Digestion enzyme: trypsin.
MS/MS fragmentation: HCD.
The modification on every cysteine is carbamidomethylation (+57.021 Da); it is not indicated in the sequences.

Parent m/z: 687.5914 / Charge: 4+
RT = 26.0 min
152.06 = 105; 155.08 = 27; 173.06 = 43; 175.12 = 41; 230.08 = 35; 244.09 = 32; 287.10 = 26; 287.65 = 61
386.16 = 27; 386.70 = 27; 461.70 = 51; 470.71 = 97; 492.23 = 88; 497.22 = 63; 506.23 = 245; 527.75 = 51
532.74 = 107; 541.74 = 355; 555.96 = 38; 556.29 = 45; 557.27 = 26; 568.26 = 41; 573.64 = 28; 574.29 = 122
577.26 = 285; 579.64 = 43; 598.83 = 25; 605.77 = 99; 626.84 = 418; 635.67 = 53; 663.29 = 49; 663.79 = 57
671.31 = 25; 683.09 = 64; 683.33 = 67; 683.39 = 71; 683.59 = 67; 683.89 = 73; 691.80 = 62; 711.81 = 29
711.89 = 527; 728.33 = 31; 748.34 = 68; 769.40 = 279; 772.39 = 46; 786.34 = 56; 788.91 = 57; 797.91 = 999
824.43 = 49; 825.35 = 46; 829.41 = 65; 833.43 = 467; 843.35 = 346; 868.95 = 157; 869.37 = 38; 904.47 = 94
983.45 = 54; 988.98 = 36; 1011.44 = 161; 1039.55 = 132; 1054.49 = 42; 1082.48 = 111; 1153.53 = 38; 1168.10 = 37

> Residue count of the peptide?
Peptide length = 29 residues.

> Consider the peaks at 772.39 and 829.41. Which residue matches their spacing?
The peaks are 57.02 apart, matching glycine (G) with residue mass 57.02.

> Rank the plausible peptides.
#1 DGGGVRDEGPAAAGDGLGRPLGPTPSQSR | 99%

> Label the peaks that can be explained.
155.08 (int. GP); 173.06 (b2); 175.12 (y1); 230.08 (b3); 244.09 (int. AGD); 287.10 (b4); 287.65 (y5 2+); 386.16 (b5); 386.70 (y7 2+); 461.70 (b10-H2O 2+); 470.71 (b10 2+); 497.22 (b11-H2O 2+); 506.23 (b11 2+); 532.74 (b12-H2O 2+); 541.74 (b12 2+); 555.96 (y17 3+); 556.29 (y5-H2O); 557.27 (y5-NH3); 568.26 (b13-H2O 2+); 574.29 (y5); 577.26 (b13 2+); 579.64 (y18 3+); 605.77 (b14 2+); 626.84 (y12 2+); 635.67 (y20 3+); 663.29 (b15 2+); 663.79 (b15 2+ iso1); 683.09 (precursor-H2O 4+); 683.33 (precursor-NH3 4+); 683.39 (y13 2+); 683.59 (precursor-NH3 4+ iso1); 683.89 (y13 2+ iso1); 691.80 (b16 2+); 711.89 (y14 2+); 748.34 (b17 2+); 769.40 (y15 2+); 772.39 (y7); 786.34 (b8); 788.91 (y16-H2O 2+); 797.91 (y16 2+); 824.43 (y17-H2O 2+); 825.35 (b9-H2O); 829.41 (y8); 833.43 (y17 2+); 843.35 (b9); 868.95 (y18 2+); 904.47 (y19 2+); 983.45 (a11); 1011.44 (b11); 1039.55 (y10); 1054.49 (a12); 1082.48 (b12)